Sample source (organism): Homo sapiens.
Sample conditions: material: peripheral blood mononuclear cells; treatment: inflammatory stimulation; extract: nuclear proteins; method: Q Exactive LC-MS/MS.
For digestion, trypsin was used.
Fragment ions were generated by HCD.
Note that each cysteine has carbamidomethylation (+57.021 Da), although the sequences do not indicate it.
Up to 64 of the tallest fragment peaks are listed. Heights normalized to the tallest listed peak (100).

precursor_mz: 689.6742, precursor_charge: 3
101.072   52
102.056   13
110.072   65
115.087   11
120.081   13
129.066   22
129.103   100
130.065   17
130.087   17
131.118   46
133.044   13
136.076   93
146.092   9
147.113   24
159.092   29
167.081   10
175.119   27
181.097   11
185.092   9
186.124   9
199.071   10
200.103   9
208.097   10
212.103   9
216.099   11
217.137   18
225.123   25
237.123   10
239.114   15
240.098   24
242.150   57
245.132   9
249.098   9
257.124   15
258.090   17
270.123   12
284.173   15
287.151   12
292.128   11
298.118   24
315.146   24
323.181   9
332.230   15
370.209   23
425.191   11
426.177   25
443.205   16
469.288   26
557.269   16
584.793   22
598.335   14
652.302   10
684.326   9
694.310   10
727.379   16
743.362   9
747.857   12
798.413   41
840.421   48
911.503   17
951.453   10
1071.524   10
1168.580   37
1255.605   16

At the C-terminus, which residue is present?
K (lysine).

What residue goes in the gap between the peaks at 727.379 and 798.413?
The residue matching the gap of 71.034 is alanine (A), residue mass 71.037.

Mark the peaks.
* 147.11 = y1 +K
* 332.23 = y3 +GK
* 469.29 = y4 +H
* 598.34 = y5 +E
* 727.38 = y6 +E
* 798.41 = y7 +A
* 911.50 = y8 +I
* 1071.52 = y9 +C
* 1168.58 = y10 +P
* 584.79 = y10++
* 1255.61 = y11 +S
* 242.15 = b2 +IQ
* 370.21 = b3 +Q
* 129.10 = y1-H2O
* 130.09 = y1-NH3
* 747.86 = y13-NH3++
* 225.12 = b2-NH3
* 323.18 = internal-HGK
* 443.21 = internal-QQW
* 101.07 = Imm-Q
* 102.06 = Imm-E
* 110.07 = Imm-H
* 133.04 = Imm-C(cam)
* 159.09 = Imm-W

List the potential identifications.
IQQWQQSPCIAEEHGKK - firm, 99%

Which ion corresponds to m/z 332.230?
m/z: 332.230 | Ion: y3 | Description: the last 3 residues (GKK), charge 1+